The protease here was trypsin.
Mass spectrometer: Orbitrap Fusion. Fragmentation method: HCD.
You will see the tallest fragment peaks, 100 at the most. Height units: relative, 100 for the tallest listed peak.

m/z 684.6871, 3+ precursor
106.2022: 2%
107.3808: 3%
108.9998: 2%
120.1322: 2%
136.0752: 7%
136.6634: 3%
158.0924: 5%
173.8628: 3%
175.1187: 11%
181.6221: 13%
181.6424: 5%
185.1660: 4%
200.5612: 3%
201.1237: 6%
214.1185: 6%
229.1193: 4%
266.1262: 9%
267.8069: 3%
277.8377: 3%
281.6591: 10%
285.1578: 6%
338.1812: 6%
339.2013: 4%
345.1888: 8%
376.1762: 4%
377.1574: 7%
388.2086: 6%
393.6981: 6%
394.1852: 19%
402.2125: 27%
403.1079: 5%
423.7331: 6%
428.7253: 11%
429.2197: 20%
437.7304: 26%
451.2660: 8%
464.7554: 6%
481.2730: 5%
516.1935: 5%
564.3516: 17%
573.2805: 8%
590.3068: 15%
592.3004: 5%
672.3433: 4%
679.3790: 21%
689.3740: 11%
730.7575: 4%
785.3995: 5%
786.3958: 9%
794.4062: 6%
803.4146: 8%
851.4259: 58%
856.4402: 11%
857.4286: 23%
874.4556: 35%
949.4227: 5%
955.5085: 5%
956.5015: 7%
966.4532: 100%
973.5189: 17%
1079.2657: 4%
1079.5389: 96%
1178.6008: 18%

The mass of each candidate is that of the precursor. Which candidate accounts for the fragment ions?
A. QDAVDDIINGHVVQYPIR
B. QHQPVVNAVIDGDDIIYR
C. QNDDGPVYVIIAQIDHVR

Answer: B

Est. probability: 0.99
Fragment annotation:
immonium Y	136.0752
y(1)-NH3	158.0924
y(1)	175.1187
ID-CO internal	201.1237
VN internal	214.1185
ID internal	229.1193
b(2)	266.1262
VNA internal	285.1578
y(2)	338.1812
b(6)^2	345.1888
b(3)-H2O	376.1762
b(3)-NH3	377.1574
b(7)-NH3^2	393.6981
b(3)	394.1852
b(7)^2	402.2125
DGDD internal	403.1079
b(8)-H2O^2	428.7253
b(8)-NH3^2	429.2197
b(8)^2	437.7304
y(3)	451.2660
y(4)	564.3516
b(5)-NH3	573.2805
b(5)	590.3068
b(6)-NH3	672.3433
y(5)	679.3790
b(6)	689.3740
b(7)-H2O	785.3995
b(7)-NH3	786.3958
y(6)	794.4062
b(7)	803.4146
y(7)	851.4259
b(8)-H2O	856.4402
b(8)-NH3	857.4286
b(8)	874.4556
y(8)-NH3	949.4227
b(9)-H2O	955.5085
b(9)-NH3	956.5015
y(8)	966.4532
b(9)	973.5189
y(9)	1079.5389
y(10)	1178.6008